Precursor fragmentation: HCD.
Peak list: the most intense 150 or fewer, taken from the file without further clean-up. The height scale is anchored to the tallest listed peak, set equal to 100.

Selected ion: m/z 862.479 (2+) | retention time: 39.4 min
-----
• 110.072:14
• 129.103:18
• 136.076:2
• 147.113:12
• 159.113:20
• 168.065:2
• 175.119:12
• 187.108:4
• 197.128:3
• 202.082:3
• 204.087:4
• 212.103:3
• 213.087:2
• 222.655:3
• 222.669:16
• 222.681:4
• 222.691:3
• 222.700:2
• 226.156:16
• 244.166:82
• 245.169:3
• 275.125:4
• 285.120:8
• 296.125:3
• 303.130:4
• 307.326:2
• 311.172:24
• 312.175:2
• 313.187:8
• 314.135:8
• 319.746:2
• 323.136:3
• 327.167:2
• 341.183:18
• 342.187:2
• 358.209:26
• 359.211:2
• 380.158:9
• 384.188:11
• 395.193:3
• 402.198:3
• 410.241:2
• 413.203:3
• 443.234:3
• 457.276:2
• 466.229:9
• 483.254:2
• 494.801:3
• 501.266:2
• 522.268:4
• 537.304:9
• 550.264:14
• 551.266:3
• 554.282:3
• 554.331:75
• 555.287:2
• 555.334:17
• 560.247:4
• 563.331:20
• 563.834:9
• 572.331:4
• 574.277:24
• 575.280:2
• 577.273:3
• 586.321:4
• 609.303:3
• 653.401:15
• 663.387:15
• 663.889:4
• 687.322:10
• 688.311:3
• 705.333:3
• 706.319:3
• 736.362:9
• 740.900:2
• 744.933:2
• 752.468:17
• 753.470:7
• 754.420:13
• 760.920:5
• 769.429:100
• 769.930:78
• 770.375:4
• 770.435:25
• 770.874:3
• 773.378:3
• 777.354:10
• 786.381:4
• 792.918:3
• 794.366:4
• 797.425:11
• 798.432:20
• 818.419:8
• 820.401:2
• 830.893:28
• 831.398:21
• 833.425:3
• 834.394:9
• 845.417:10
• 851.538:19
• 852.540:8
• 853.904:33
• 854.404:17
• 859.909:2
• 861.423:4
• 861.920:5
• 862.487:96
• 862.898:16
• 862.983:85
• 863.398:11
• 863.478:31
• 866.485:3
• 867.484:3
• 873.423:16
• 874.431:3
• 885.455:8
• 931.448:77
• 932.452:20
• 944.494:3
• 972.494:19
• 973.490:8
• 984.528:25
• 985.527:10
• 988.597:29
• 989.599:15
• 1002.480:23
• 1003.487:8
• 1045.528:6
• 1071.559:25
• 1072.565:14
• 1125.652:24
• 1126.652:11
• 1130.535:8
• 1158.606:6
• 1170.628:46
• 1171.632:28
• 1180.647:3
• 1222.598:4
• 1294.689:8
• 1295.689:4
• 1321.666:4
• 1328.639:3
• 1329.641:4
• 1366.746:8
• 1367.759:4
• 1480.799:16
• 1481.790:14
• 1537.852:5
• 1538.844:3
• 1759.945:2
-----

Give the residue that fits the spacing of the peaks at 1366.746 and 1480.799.
Taking the difference yields 114.053, in agreement with asparagine (N), residue mass 114.043.

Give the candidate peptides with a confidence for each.
SVPDTVHHVVVPVNPK (0.99)

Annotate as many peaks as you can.
imm H: 110.072
y1-H2O: 129.103
y1: 147.113
a2: 159.113
b2: 187.108
int. VP: 197.128
int. NP: 212.103
int. PD: 213.087
y2-H2O: 226.156
y2: 244.166
y2 13C: 245.169
int. HH: 275.125
int. PDT-H2O: 296.125
int. PVN: 311.172
int. PVN 13C: 312.175
int. PDT: 314.135
y3-NH3: 341.183
y3-NH3 13C: 342.187
y3: 358.209
y3 13C: 359.211
int. VPVN: 410.241
int. VPDT: 413.203
y4: 457.276
y9(2+): 494.801
y5-NH3: 537.304
int. PDTVH: 550.264
int. PDTVH 13C: 551.266
y5: 554.331
y5 13C: 555.334
y10(2+): 563.331
y10(2+) 13C: 563.834
y6: 653.401
y12(2+): 663.387
y12(2+) 13C: 663.889
int. PDTVHH: 687.322
b7: 736.362
b14(2+): 740.900
y7: 752.468
y7 13C: 753.470
y14-NH3(2+): 760.920
y14(2+): 769.429
y14(2+) 13C: 769.930
y14(2+) 13C2: 770.435
y8: 851.538
y8 13C: 852.540
b8: 873.423
b8 13C: 874.431
a9: 944.494
b9: 972.494
b9 13C: 973.490
y9: 988.597
y9 13C: 989.599
b10: 1071.559
b10 13C: 1072.565
y10: 1125.652
y10 13C: 1126.652
b11: 1170.628
b11 13C: 1171.632
b13: 1366.746
b13 13C: 1367.759
b14: 1480.799
b14 13C: 1481.790
y14: 1537.852
y14 13C: 1538.844

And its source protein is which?
ATP-dependent RNA helicase DDX1 (DDX1, Q92499), residues 436 to 451.

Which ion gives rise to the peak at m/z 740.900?
mz=740.900; ion=b14(2+); description=the first 14 residues (SVPDTVHHVVVPVN), charge 2+

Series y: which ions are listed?
y1, y2, y3, y4, y5, y6, y7, y8, y9, y10, y12 and y14.